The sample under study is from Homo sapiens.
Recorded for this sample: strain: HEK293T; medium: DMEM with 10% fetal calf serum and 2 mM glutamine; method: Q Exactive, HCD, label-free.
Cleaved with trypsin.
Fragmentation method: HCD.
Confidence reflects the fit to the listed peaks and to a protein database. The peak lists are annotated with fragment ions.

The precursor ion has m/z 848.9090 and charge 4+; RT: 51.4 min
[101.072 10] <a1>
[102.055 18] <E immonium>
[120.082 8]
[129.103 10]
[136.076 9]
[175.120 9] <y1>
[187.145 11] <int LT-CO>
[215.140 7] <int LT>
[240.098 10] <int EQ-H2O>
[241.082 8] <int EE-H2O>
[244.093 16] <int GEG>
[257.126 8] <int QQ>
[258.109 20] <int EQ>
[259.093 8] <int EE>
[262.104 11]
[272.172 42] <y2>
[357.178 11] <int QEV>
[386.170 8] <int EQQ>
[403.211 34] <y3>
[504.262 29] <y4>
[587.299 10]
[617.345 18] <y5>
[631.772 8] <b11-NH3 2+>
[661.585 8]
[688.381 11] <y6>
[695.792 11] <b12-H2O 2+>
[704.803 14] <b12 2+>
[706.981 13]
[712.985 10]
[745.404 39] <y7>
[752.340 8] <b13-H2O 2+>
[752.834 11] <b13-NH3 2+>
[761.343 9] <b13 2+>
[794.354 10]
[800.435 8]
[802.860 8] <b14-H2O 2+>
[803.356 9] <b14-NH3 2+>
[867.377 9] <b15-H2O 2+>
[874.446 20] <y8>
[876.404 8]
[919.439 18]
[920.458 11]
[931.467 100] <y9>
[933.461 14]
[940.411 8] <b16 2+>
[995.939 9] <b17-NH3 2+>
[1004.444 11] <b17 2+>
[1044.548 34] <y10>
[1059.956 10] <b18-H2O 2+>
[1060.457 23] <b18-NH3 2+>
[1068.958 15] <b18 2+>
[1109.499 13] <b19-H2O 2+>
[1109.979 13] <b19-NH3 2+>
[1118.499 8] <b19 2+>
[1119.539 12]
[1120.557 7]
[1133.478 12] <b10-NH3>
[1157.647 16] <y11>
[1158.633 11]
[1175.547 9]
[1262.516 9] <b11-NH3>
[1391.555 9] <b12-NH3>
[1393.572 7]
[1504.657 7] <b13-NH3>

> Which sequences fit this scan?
{"QPTTHPEETEEELTEQQEVLLGEGALTMPR": "firm, 99%"}